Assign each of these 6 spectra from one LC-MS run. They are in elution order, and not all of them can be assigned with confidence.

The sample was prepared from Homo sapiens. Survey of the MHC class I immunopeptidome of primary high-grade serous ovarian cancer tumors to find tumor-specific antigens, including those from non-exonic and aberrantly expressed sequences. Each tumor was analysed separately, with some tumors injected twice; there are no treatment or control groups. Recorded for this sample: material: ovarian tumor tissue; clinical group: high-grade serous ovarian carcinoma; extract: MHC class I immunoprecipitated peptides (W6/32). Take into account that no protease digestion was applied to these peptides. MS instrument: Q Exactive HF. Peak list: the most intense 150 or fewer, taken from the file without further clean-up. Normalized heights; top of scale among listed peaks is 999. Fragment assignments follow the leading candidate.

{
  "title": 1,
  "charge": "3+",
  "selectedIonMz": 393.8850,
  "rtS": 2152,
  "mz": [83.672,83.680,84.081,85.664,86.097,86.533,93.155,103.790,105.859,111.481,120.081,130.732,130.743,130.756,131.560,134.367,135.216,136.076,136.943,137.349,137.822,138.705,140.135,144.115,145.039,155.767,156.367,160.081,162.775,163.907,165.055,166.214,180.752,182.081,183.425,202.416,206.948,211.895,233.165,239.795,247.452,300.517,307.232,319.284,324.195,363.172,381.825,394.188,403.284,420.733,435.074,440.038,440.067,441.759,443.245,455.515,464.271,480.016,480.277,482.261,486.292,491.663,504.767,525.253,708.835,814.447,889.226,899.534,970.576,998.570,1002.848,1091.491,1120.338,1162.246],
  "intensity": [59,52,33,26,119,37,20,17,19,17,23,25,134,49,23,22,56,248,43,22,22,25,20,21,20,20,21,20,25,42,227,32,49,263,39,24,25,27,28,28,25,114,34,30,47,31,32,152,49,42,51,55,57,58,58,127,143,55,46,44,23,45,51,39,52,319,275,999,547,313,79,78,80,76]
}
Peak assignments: none
Rank 1: no peptide assigned

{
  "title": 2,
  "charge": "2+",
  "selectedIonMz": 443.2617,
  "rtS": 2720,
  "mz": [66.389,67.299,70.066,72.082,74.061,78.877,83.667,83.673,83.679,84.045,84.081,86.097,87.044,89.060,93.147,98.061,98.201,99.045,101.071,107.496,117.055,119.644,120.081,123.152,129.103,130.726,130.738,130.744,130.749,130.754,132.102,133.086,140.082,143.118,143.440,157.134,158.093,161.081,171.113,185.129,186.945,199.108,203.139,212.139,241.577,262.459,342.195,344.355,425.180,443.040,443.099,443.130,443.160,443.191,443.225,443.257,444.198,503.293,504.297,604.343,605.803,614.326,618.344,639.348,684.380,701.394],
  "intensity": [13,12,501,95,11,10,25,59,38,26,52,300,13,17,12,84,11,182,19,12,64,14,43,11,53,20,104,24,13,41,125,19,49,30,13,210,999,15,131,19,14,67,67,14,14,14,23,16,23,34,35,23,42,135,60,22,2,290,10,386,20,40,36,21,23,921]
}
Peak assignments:
132.102,y1
203.139,y2
503.293,y5
604.343,y6
701.394,y7
185.129,b2
342.195,b7 2+
157.134,a2
171.113,int. PT-CO
199.108,int. PT
70.066,imm. P
74.061,imm. T
86.097,imm. L/I
504.297,y5 M+1
Rank 1: ALPTGSRAL
ID confidence: 85%
Next best: none close

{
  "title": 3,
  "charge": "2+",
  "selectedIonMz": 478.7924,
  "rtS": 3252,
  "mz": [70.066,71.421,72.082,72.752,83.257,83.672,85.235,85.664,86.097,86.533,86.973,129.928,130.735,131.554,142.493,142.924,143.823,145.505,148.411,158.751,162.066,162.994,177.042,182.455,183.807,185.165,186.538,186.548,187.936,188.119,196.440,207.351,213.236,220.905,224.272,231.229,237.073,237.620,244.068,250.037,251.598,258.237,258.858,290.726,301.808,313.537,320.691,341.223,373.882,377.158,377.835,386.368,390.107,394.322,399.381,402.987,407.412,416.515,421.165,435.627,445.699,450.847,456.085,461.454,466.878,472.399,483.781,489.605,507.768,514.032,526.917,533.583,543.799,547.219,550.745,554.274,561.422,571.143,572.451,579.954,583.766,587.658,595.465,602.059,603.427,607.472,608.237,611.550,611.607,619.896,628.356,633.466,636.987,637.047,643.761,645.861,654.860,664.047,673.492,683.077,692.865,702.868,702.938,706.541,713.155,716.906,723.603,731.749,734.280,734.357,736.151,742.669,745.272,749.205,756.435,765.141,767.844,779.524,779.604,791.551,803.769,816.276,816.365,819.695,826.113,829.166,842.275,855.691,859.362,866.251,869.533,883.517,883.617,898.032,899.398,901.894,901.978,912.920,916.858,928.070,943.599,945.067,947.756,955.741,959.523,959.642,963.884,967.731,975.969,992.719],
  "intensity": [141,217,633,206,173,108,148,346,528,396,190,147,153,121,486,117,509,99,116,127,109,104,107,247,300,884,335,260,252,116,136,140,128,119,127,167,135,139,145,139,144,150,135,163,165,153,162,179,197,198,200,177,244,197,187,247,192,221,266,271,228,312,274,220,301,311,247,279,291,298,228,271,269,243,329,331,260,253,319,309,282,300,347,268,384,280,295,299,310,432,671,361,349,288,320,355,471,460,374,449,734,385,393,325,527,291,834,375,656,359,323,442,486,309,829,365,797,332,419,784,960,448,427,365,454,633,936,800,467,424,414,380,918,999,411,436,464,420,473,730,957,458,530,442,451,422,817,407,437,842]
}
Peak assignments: none
Rank 1: none found

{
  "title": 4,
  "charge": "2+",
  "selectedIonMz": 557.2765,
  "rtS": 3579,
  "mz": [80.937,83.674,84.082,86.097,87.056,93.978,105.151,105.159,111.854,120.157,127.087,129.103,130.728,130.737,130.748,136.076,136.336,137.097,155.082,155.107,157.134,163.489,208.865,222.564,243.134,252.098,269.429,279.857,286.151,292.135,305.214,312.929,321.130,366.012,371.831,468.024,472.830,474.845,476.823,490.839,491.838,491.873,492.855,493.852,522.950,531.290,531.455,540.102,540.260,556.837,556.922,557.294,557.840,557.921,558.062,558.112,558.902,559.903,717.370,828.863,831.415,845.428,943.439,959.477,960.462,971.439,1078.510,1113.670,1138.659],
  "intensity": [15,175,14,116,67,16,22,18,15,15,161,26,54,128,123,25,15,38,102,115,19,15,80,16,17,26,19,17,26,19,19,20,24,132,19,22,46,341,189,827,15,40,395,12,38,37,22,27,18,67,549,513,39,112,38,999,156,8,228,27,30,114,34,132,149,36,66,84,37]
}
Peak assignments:
531.290,y4
717.370,y5
845.428,y6
959.477,y7
155.082,b2
243.134,y2-NH3
252.098,b3-NH3
127.087,a2
86.097,imm. L/I
87.056,imm. N
Rank 1: GPNQWRDQL
ID confidence: 90%
Next best: none close

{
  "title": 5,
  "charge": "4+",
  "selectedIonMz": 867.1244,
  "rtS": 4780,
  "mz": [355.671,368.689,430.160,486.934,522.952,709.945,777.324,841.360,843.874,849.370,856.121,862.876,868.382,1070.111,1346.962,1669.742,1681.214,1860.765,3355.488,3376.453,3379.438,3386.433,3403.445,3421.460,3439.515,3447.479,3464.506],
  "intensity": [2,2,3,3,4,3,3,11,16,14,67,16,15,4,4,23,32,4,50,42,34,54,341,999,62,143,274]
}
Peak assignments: none
Rank 1: none found

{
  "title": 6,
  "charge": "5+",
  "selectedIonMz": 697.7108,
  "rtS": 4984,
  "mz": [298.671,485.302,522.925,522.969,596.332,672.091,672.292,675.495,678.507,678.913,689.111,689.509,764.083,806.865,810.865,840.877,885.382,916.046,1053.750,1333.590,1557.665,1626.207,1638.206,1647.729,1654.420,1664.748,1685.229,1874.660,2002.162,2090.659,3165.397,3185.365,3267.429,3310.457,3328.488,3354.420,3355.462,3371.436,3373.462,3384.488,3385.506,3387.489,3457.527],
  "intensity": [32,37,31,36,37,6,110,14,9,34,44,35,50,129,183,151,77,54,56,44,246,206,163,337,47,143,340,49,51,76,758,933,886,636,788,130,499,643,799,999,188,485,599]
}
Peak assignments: none
Rank 1: not identified